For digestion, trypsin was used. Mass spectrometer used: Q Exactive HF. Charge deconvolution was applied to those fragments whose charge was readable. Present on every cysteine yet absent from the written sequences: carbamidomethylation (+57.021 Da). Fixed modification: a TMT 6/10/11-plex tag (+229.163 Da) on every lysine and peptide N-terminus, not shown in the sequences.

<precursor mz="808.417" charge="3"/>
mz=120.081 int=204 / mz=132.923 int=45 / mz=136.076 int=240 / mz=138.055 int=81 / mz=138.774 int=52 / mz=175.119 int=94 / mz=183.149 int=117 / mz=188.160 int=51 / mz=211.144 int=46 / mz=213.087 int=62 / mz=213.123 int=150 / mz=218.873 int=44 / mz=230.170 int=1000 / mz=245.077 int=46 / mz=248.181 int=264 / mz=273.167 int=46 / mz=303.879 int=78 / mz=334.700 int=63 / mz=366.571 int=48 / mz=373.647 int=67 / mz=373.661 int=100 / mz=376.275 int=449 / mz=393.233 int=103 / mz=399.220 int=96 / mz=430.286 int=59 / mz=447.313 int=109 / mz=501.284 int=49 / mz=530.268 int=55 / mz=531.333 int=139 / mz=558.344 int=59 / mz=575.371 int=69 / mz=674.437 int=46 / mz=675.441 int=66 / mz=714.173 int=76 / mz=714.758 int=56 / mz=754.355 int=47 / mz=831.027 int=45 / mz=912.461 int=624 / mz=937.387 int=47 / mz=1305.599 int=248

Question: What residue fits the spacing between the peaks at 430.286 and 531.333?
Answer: They sit 101.047 apart, and that matches threonine (T) (residue mass 101.048).

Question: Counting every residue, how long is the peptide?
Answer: Residues: 17.

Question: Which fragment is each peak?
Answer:
376.275	y1 +K
447.313	y2 +A
575.371	y3 +Q
674.437	y4 +V
430.286	b2 +TV
531.333	b3 +T
334.700	b4^2 +H
399.220	b5^2 +E
912.461	b6 +D
530.268	b7^2 +F
1305.599	b9 +MD
558.344	y3-NH3
245.077	internal ED
120.081	immonium F
230.170	tag ion

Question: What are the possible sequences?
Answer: TVTHEDFMDAIMEVQAK (near certain, 99%)

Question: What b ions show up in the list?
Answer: b2, b3, b4, b5, b6, b7 and b9.

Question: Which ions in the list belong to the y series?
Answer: y1, y2, y3 and y4.

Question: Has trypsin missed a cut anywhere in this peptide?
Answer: No, none.